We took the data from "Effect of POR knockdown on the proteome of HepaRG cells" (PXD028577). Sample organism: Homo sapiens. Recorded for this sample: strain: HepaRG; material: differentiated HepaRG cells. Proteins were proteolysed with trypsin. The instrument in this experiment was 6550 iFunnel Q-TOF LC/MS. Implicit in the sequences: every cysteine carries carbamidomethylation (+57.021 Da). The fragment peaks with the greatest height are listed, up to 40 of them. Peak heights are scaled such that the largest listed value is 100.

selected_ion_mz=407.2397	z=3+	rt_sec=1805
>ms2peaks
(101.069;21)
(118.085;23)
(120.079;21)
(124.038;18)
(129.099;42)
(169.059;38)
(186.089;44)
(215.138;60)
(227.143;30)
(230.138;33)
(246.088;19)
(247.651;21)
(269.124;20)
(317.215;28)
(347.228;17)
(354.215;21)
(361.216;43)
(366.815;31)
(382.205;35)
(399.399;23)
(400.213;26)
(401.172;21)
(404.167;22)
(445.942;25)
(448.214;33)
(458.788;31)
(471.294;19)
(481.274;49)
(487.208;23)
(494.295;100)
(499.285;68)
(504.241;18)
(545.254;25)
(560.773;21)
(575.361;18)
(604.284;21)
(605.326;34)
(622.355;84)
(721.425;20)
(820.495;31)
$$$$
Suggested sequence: GQTLVVQFTVK
Chance of being right: 99%
Other possibilities: none found
Mods: none
Formula: C56H94N14O16
Share of listed intensity explained: 60%
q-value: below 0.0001
Protein: Calreticulin (CALR, P27797)
Residues: 88-98
Organism: Homo sapiens
Order not shown by the fragments: G1-Q2, T3-L4, T9-K11
Peak assignments:
y3: 347.228
y4: 494.295
y4^2: 247.651
y5: 622.355
y6: 721.425
y6^2: 361.216
y7: 820.495
b2: 186.089
b4: 400.213
b5: 499.285
y5-NH3: 605.326
y8-NH3^2: 458.788
b2-NH3: 169.059
b3-H2O: 269.124
b4-H2O: 382.205
b5-H2O: 481.274
a5: 471.294
int(TL): 215.138
imm(F): 120.079